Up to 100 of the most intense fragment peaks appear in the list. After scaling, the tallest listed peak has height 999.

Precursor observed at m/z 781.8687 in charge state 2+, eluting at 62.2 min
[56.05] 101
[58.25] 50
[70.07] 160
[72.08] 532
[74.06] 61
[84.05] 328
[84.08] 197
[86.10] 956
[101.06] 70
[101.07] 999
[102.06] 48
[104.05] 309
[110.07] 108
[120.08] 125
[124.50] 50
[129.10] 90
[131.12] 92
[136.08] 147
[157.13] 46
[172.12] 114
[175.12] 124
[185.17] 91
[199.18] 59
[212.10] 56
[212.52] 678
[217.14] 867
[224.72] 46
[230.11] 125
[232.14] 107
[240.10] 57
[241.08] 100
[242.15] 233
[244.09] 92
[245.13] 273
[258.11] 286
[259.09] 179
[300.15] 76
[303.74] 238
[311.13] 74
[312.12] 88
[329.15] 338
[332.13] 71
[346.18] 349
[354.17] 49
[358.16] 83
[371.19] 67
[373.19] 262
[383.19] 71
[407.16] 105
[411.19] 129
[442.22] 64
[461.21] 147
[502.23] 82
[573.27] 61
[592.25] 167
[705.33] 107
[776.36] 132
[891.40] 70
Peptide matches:
1. MLQEAVDALMDNGR (very strong, 99%)
Elemental formula: C63H107N19O23S2
Theoretical neutral mass: 1561.7229 Da
Error: -0.0 ppm
Bond coverage: 12 of 13
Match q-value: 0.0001
Protein: DNA-directed RNA polymerase subunit beta' (rpoC, A0A3F3H2A3)
Species: Fructobacillus tropaeoli
Neutral mass: 1561.723 Da
Order not shown by the fragments: M1-L2
Labelled peaks:
175.12 → y1
232.14 → y2
346.18 → y3
461.21 → y4
592.25 → y5
705.33 → y6
776.36 → y7
891.40 → y8
245.13 → b2
373.19 → b3
502.23 → b4
573.27 → b5
217.14 → a2
230.11 → int(QE-CO)
240.10 → int(QE-H2O)
242.15 → int(LQ)
258.11 → int(QE)
300.15 → int(EAV)
311.13 → int(QEA-H2O)
329.15 → int(QEA)
371.19 → int(LQE)
72.08 → immonium V
84.05 → immonium E-H2O
86.10 → immonium L/I
101.07 → immonium Q
102.06 → immonium E
104.05 → immonium M

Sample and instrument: The biological source of the sample is Fructobacillus tropaeoli. Recorded for this sample: strain: CRL 2034; material: cell-free extract; medium: MRSf; time: 24 h growth; extract: size-exclusion chromatography selenium peak fraction, trypsin digest. Proteolysis: trypsin. Fragmentation was carried out by HCD, with Q Exactive HF as the instrument.